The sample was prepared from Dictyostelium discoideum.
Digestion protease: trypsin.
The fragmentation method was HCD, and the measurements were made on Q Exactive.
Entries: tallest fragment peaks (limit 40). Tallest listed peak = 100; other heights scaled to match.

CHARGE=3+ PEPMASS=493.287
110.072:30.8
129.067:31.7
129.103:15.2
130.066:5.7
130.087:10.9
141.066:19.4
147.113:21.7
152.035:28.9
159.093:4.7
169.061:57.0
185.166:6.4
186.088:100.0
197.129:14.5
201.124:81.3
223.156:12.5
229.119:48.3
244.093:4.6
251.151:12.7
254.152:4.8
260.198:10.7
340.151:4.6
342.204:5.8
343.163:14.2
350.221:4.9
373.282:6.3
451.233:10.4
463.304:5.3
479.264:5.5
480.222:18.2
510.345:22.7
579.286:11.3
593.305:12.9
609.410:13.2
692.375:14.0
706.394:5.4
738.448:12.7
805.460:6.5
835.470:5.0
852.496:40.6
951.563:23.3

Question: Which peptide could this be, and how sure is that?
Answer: GQIDIVNEVHIIK (0.99)

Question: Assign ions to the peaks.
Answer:
H immonium: 110.072
y1-H2O: 129.103
y1-NH3: 130.087
y1: 147.113
b2-NH3: 169.061
b2: 186.088
internal-ID-CO: 201.124
internal-HI-CO: 223.156
internal-ID: 229.119
internal-NE: 244.093
internal-HI: 251.151
y2: 260.198
internal-IDI: 342.204
internal-VNE: 343.163
internal-VHI: 350.221
y3: 373.282
internal-VHII: 463.304
internal-EVHI: 479.264
internal-NEVH: 480.222
y4: 510.345
y5: 609.410
y6: 738.448
y7-NH3: 835.470
y7: 852.496
y8: 951.563

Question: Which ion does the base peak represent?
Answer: You are looking at b2 at m/z 186.088, which corresponds to the first 2 residues (GQ), charge 1+.

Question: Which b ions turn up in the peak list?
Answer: b2.

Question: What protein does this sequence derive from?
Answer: Large ribosomal subunit protein uL10 (rplp0, P22685), residues 149 to 161.

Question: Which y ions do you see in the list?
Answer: y1, y2, y3, y4, y5, y6, y7 and y8.